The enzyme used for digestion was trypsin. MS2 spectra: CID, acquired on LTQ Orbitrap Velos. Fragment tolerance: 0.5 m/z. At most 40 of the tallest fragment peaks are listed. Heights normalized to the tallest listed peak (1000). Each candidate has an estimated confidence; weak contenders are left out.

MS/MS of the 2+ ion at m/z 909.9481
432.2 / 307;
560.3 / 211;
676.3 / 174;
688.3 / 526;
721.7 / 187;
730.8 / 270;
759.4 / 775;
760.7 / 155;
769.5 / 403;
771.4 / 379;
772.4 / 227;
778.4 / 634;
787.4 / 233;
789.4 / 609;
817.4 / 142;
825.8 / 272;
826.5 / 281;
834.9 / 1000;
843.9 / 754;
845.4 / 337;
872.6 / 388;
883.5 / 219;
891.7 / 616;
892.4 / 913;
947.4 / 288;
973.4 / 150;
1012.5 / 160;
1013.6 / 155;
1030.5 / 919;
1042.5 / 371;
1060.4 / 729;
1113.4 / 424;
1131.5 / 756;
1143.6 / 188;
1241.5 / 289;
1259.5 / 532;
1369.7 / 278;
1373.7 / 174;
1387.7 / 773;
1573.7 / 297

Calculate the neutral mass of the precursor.
1817.882 Da. Working: subtract the proton mass 1.00728 from the m/z, then multiply by 2.

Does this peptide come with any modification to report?
Yes, namely oxidation on M6.

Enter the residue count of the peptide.
Length: 18 residues.

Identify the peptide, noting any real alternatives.
TNDTPM(ox)IGTLAGANSLLN, near certain

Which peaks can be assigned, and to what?
560.3 y5
688.3 y7
759.4 y8
872.6 y9
973.4 y10
1030.5 y11
1143.6 y12
1387.7 y14
432.2 b4
676.3 b6
789.4 b7
947.4 b9
1060.4 b10
1131.5 b11
1259.5 b13
1373.7 b14
1573.7 b16
1012.5 y11-18
1369.7 y14-18
771.4 b7-18
1241.5 b13-18
772.4 b7-18 isotope